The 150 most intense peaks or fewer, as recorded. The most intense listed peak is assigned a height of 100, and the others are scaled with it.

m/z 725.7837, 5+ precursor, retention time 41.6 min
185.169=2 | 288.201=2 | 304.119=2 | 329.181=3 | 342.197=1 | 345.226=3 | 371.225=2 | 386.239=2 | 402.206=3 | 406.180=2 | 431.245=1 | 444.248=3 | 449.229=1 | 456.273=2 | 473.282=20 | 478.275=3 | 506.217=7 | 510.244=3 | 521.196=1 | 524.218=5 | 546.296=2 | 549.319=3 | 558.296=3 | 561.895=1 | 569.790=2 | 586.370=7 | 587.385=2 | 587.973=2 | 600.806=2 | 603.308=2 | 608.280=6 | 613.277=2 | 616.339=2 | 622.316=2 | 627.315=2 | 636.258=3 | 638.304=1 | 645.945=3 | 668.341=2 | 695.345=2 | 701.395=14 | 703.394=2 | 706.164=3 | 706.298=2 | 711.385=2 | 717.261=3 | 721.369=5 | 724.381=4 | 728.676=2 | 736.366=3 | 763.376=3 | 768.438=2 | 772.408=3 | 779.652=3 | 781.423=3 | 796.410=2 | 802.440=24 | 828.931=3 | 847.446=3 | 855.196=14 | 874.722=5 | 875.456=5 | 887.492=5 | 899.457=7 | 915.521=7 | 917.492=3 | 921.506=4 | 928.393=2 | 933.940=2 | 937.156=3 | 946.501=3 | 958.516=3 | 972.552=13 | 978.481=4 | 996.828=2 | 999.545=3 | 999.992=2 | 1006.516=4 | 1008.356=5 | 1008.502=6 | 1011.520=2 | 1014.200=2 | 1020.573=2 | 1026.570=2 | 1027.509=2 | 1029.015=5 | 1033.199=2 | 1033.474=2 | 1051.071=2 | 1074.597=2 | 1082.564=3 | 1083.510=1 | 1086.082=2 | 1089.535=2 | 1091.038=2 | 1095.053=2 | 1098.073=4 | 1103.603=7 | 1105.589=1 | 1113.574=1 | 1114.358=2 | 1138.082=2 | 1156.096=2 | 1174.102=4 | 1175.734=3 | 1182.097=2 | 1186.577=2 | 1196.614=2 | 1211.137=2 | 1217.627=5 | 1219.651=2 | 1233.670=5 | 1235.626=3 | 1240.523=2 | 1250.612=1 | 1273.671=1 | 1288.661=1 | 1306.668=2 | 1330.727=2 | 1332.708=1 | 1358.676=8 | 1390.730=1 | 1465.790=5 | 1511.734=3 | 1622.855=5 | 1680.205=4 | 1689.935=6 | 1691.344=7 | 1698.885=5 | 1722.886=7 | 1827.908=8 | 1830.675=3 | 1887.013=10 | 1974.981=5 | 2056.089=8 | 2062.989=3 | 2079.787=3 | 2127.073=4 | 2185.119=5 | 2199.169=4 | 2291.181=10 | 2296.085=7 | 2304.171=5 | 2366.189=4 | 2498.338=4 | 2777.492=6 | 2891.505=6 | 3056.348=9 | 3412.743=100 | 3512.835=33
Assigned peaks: 3412.743 y(31), 802.440 y(7), 473.282 y(4), 701.395 y(6), 972.552 y(9), 1887.013 y(17), 586.370 y(5), 1103.603 y(10), 915.521 y(8), 1217.627 y(11), 2127.073 y(19)-H2O, 329.181 internal-KAE, 1511.734 b(28)-NH3^2, 345.226 y(3), 847.446 b(8)-H2O, 478.275 y(9)-NH3^2, 958.516 y(26)^3, 185.169 a(2), 288.201 y(2), 600.806 y(11)-NH3^2, 1330.727 y(12), 342.197 y(6)-H2O^2
Best hit: LVNGQSH(ox)ISLSKAEFQ(-nh3)DALEKLNMGITDLQGLR
Confidence: 35%
Observed mass: 3623.882 Da

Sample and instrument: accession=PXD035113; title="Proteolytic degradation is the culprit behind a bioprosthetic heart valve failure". The sample was obtained from Homo sapiens. Proteolysis: trypsin. The measurements were made on maXis.